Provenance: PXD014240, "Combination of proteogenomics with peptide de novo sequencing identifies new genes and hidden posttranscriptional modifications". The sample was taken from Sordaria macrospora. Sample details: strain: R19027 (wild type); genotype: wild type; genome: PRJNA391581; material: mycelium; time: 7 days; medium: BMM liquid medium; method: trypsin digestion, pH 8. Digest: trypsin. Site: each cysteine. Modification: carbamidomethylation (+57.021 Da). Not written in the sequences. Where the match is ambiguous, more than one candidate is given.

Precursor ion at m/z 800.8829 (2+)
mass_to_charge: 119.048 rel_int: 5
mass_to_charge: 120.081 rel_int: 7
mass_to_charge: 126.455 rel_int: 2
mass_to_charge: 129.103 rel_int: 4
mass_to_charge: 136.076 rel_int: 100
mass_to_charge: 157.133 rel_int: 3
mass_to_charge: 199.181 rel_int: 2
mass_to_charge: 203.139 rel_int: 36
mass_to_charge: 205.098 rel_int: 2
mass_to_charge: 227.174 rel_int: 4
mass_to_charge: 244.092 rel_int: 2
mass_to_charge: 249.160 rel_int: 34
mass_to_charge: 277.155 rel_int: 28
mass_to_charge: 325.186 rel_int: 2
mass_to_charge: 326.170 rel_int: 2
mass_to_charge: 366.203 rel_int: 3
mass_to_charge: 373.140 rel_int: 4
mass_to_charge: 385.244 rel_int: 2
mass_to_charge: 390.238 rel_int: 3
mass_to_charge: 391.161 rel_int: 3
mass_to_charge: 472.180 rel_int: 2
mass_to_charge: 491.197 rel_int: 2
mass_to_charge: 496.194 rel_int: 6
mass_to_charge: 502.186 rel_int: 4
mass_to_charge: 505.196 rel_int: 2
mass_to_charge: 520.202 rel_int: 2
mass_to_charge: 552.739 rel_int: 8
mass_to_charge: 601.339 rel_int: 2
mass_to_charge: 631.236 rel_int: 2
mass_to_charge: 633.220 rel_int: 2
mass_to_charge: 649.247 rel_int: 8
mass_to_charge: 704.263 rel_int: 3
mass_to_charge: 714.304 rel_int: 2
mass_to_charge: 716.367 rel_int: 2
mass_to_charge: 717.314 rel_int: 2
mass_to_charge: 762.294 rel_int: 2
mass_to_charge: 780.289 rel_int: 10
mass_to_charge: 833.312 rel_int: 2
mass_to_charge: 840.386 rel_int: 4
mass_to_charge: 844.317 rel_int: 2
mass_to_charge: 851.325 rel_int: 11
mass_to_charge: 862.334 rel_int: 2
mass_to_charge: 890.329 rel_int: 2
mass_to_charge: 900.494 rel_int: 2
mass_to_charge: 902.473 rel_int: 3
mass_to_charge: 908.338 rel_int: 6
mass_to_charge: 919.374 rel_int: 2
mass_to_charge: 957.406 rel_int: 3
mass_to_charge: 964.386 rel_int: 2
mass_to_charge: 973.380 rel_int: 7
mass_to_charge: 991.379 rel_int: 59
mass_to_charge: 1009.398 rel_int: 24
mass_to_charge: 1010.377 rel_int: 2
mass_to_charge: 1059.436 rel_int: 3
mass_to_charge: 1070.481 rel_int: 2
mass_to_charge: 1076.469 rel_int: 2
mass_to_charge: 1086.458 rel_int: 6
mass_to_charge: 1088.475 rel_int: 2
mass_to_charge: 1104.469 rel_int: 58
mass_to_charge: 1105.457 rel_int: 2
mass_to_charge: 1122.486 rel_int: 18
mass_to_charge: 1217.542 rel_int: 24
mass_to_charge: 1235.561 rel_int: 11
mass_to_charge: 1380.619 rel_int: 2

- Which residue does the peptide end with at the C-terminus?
  Alanine [A].

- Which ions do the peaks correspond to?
  203.139: y2 +LA | 366.203: y3 +Y | 205.098: b2 +FG | 391.161: b4 +GE | 520.202: b5 +E | 649.247: b6 +E | 780.289: b7 +M | 851.325: b8 +A | 1009.398: b10 +GT | 1122.486: b11 +I | 1235.561: b12 +L | 631.236: b6-H2O | 833.312: b8-H2O | 890.329: b9-H2O | 991.379: b10-H2O | 1104.469: b11-H2O | 1217.542: b12-H2O | 1380.619: b13-H2O | 199.181: internal IL-CO | 227.174: internal IL | 244.092: internal GGE | 249.160: internal LY-CO | 277.155: internal LY | 385.244: internal GTIL | 390.238: internal ILY | 120.081: imm F | 136.076: imm Y

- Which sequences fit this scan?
  FGGEEEMAGTILYLA
Reliability: very high
Next best: n/a

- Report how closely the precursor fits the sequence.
  theoretical_mz=800.8818; error=+1.4 ppm.

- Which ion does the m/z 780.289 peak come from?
  The ion b7 gives the peak at m/z 780.289; it corresponds to the first 7 residues (FGGEEEM), charge 1+.

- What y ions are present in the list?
  y2 and y3.

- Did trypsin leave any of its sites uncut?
  Count: 0.